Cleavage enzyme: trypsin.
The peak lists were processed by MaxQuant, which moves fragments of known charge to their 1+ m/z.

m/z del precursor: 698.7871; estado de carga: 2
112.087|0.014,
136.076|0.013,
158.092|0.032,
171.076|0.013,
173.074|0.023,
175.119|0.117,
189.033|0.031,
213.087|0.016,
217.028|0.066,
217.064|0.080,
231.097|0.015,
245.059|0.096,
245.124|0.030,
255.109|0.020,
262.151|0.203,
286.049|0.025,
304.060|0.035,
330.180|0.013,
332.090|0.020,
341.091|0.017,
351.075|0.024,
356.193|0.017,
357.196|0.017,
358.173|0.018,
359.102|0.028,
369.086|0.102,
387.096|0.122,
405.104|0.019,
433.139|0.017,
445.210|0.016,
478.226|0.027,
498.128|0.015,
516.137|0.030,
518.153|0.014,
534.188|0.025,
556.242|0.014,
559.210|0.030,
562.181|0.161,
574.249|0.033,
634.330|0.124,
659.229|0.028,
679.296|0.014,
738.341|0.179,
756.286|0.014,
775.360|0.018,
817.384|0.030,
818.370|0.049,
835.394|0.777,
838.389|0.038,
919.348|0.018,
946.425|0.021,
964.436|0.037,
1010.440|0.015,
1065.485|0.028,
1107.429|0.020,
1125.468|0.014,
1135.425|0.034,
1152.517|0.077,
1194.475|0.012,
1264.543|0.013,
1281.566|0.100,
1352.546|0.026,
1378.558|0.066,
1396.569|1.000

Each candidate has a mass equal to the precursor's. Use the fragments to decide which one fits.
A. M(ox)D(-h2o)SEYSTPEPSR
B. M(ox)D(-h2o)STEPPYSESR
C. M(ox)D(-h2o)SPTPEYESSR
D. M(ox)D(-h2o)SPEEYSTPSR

B, which is M(ox)D(-h2o)STEPPYSESR. The b and y ions that match come to 7 for A, 16 for B, 10 for C and 7 for D.

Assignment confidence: probable
What each peak is: prec = 1396.57, y7 = 835.39, y2 = 262.15, y6 = 738.34, b5 = 562.18, y1 = 175.12, b2 = 245.06, a2 = 217.06, y10 = 1152.52, y7-NH3 = 818.37, y8 = 964.44, b10 = 1135.43, int(PPYSE) = 574.25, y1-NH3 = 158.09, y7-H2O = 817.38, y2-NH3 = 245.12, b6 = 659.23, y9 = 1065.49, y4 = 478.23, a5 = 534.19, y8-H2O = 946.43, b3 = 332.09, a10 = 1107.43, int(PPY) = 358.17, b8 = 919.35, b4 = 433.14, int(TE-H2O) = 213.09, int(PPYS) = 445.21, int(TE) = 231.10, immonium R-NH3 = 112.09, b7 = 756.29, immonium Y = 136.08